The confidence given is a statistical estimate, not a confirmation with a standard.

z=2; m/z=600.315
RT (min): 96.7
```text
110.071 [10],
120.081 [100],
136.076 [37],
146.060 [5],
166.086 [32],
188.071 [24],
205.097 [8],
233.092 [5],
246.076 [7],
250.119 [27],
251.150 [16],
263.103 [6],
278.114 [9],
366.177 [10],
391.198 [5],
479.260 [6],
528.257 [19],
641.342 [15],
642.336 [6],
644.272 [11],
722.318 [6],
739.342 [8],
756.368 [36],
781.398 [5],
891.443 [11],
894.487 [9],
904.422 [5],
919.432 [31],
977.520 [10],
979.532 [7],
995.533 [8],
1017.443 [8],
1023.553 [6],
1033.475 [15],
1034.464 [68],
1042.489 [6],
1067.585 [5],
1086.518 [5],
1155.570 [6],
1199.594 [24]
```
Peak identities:
mz,ion
205.10,y1 +W
979.53,y8
781.40,b7
391.20,b7^2
894.49,b8 +L
995.53,b9 +T
977.52,b9-18
110.07,immonium H
136.08,immonium Y
Sequence: GYIHPVNLTW (highly likely)
Molecular formula: C58H82N14O14 | Explained intensity: 16% | Backbone bonds with an ion: 4 of 9 | From protein: Transcription factor 21 (TCF21, O43680) | Residues: 143-152 | Taxon: Homo sapiens | Observed mass: 1198.615 Da | Stretches of unproven order: G1-Y2, I3-N7
Likely co-fragmented peptide: NYLHLDYNF [z=2] - y1 166.09, b2 278.11, b4 528.26, b5 641.34, b6 756.37, b7 919.43, b8 1033.48

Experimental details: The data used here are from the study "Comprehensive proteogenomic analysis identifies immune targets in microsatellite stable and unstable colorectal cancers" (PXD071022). Source species: Homo sapiens. Experimental condition: material: primary tumor tissue (sigmoid colon); clinical group: colon adenocarcinoma; extract: HLA class I peptides (W6/32 immunoprecipitation). Take into account that no protease digestion was applied to these peptides. Instrument: Orbitrap Ascend.